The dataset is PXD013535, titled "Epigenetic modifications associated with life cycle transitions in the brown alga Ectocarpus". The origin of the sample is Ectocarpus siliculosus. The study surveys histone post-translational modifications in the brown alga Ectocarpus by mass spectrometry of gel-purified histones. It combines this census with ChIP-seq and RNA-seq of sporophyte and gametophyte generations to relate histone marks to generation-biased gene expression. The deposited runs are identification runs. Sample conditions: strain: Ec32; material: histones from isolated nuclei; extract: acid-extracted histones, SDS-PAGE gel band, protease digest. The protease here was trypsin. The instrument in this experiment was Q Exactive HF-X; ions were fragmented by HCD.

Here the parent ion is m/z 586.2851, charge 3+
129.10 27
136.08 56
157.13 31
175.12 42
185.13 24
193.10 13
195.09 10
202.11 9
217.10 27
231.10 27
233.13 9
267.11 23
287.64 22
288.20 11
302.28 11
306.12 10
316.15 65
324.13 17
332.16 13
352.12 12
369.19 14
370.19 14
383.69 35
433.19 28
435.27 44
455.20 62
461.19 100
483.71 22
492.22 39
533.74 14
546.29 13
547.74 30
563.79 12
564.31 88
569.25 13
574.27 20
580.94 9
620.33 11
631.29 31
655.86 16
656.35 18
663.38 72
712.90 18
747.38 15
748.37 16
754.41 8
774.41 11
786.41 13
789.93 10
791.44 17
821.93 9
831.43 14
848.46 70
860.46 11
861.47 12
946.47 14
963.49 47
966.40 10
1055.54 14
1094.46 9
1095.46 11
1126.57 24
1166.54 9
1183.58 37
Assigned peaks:
imm. Y	136.08
y1	175.12
internal GH	195.09
b4++	231.10
b2	267.11
b5++	287.64
y2	288.20
b3-H2O	306.12
b6++	316.15
b3	324.13
a4	433.19
y3	435.27
b8++	455.20
b4	461.19
b9++	483.71
b10++	547.74
y4	564.31
b5	574.27
b6	631.29
y5	663.38
y6-NH3	774.41
y6	791.44
y7-NH3	831.43
y7	848.46
y8-NH3	946.47
y8	963.49
b9	966.40
b10	1094.46
b10 M+1	1095.46
y10-NH3	1166.54
y10	1183.58
Interpretation: HEGHLGYDGQVEFLR
Confidence: 99%
Alternatives: none
Precursor mass error: +0.3 ppm
Share of listed intensity explained: 66%
Bonds covered: 13 of 14
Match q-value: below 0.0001
Precursor neutral mass: 1755.833 Da
Order taken from the database: H1-E2